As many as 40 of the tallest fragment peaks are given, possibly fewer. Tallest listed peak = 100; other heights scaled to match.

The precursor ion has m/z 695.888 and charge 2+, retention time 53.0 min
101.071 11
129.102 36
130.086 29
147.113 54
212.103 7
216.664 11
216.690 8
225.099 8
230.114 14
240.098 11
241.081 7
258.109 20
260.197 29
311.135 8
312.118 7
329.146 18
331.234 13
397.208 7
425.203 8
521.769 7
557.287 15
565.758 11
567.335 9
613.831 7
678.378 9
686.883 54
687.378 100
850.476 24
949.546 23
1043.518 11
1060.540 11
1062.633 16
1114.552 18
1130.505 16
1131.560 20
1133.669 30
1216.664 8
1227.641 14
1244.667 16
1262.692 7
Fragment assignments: 147.11 y1 +K; 260.20 y2 +L; 331.23 y3 +A; 850.48 y7; 949.55 y8 +V; 1062.63 y9 +L; 1133.67 y10 +A; 567.34 y10²⁺; 258.11 b2 +QE; 329.15 b3 +A; 1060.54 b9; 1244.67 b11 +AL; 129.10 y1-H2O; 130.09 y1-NH3; 240.10 b2-H2O; 241.08 b2-NH3; 311.14 b3-H2O; 312.12 b3-NH3; 425.20 b4-NH3; 1043.52 b9-NH3; 521.77 b9-H2O²⁺; 1114.55 b10-NH3; 557.29 b10-H2O²⁺; 1227.64 b11-NH3; 613.83 b11-H2O²⁺; 101.07 a1; 230.11 a2; 1216.66 a11; 686.88 p-H2O²⁺; 687.38 p-NH3²⁺
Assignment: QEALVARYEALK
Confidence: 99%
Also possible: -
Mods: none
Share of listed intensity explained: 86%
Bond coverage: 7 of 11
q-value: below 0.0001
From protein: Spectrin alpha chain, non-erythrocytic 1 (Sptan1, P16546)
Location: 759-770
Measured neutral mass: 1389.761 Da

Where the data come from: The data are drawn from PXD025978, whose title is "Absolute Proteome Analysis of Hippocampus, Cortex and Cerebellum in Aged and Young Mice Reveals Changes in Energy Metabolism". Derived from Mus musculus. Proteins were digested with trypsin. Instrument: Q Exactive HF; fragmentation: HCD.